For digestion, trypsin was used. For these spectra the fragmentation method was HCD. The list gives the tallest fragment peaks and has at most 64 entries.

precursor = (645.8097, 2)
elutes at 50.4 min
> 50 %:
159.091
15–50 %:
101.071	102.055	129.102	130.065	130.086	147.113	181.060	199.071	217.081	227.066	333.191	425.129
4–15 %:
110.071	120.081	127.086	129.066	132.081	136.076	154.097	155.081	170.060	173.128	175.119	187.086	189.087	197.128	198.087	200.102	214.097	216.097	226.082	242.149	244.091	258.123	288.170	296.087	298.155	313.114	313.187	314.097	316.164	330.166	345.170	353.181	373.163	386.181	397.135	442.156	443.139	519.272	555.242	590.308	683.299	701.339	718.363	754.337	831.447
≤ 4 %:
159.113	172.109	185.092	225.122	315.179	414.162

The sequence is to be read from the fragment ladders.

Neutral mass 1289.605 Da (precursor m/z 645.8097, 2+).

y series from the C-terminal end, starting value H2O + H+ (19.018):
y1 147.113: +128.095 = K
y2 333.191: +186.078 = W
y3 519.272: +186.081 = W
y4 590.308: +71.036 = A
y5 718.363: +128.055 = Q
y6 831.447: +113.084 = L/I
Delta (MH+ - last y): 459.17 = unidentified residues

Putting the steps together: [gap 459.17]LQAWWK. This is not a full sequence. Leu and Ile weigh the same, so both are written L.

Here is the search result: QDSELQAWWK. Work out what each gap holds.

- QDSE: calculated 459.160, observed 459.17
Peptide mass: 1289.604 Da (calculated).

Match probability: 99%
Matched peaks:
101.071: a_1+
102.055: Imm-E
129.102: y_1-H2O+
130.086: y_1-NH3+
147.113: y_1+
159.091: Imm-W
172.109: int QA-CO
189.087: int SE-CO
199.071: int SE-H2O
200.102: int QA
216.097: a_2+
217.081: int SE
226.082: b_2-H2O+
227.066: b_2-NH3+
242.149: int LQ
244.091: b_2+
258.123: int AW
313.114: b_3-H2O+
313.187: int LQA
314.097: b_3-NH3+
315.179: y_2-H2O+
316.164: y_2-NH3+
330.166: int SEL
333.191: y_2+
345.170: int WW-CO
373.163: int WW
386.181: int QAW
442.156: b_4-H2O+
443.139: b_4-NH3+
519.272: y_3+
555.242: b_5-H2O+
590.308: y_4+
683.299: b_6-H2O+
701.339: y_5-NH3+
718.363: y_5+
754.337: b_7-H2O+
831.447: y_6+